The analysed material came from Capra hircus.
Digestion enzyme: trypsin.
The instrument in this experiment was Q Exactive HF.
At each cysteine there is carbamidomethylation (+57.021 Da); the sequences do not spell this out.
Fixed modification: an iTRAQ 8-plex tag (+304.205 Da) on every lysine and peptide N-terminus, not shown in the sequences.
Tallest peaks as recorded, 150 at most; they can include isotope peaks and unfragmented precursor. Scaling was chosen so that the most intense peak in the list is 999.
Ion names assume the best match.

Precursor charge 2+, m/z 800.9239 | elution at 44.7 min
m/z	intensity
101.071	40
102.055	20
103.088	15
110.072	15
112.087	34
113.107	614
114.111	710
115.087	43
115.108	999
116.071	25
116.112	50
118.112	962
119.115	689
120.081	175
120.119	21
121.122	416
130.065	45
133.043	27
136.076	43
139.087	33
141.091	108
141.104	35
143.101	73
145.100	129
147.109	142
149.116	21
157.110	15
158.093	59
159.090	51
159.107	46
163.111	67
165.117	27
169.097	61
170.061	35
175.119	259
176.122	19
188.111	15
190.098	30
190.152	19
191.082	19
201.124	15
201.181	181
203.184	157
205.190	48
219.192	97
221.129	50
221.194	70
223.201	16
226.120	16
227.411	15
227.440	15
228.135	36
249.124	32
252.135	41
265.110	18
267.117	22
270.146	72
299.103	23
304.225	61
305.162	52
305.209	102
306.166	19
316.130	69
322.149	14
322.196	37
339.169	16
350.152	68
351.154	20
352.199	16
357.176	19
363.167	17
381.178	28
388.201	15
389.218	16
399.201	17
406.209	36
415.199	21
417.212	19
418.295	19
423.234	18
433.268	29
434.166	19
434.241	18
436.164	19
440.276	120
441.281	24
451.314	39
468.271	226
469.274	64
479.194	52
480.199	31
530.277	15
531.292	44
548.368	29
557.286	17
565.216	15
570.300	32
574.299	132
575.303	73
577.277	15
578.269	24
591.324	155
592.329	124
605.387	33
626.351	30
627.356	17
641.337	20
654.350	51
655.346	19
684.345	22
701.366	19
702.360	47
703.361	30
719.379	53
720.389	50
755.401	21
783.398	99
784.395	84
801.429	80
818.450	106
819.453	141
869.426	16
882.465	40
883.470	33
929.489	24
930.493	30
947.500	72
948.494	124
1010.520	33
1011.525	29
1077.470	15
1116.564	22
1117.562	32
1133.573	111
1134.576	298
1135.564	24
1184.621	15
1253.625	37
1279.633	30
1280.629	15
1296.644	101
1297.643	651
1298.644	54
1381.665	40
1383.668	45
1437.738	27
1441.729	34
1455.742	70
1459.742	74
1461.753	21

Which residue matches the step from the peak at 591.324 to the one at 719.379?
The step is 128.055; glutamine (Q) has residue mass 128.059 and matches it.

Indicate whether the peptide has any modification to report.
Negative.

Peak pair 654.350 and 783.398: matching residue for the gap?
The gap amounts to 129.048; the matching residue is glutamate (E) at residue mass 129.043.

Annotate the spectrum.
y1 = 175.119 | y3 = 423.234 | y5 = 591.324 | y6 = 719.379 | y7 = 818.450 | y8 = 947.500 | y9 = 1133.573 | b1 = 468.271 | b2 = 654.350 | b3 = 783.398 | b4 = 882.465 | b5 = 1010.520 | y1-H2O = 157.110 | y1-NH3 = 158.093 | y2-NH3 = 305.162 | y3-NH3 = 406.209 | y5-NH3 = 574.299 | y6-H2O = 701.366 | y6-NH3 = 702.360 | y8-H2O = 929.489 | a1 = 440.276 | a2 = 626.351 | a3 = 755.401 | internal PAT-H2O = 252.135 | internal PAT = 270.146 | internal EVQ = 357.176 | internal WEV = 415.199 | internal PATF = 417.212 | immonium Q = 101.071 | immonium E = 102.055 | immonium R-NH3 = 112.087 | immonium Y = 136.076 | immonium W = 159.090 | reporter ion = 113.107 | reporter ion = 114.111 | reporter ion = 115.108 | reporter ion = 116.112 | reporter ion = 118.112 | reporter ion = 119.115 | reporter ion = 120.119 | reporter ion = 121.122 | y1 isotope = 176.122 | y2-NH3 isotope = 306.166 | a1 isotope = 441.281 | b1 isotope = 469.274 | y5-NH3 isotope = 575.303 | y5 isotope = 592.329 | a2 isotope = 627.356 | y6-NH3 isotope = 703.361 | y6 isotope = 720.389 | b3 isotope = 784.395 | b4 isotope = 883.470 | b5 isotope = 1011.525

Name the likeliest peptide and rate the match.
  YWEVQPATFR (0.99)

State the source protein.
Biglycan (BGN, A0A452DTM3), residues 349 to 358; the same sequence is also encoded elsewhere (other genes: 2).

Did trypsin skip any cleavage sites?
Missed sites: 0.

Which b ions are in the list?
b1, b2, b3, b4 and b5.

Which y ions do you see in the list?
y1, y3, y5, y6, y7, y8 and y9.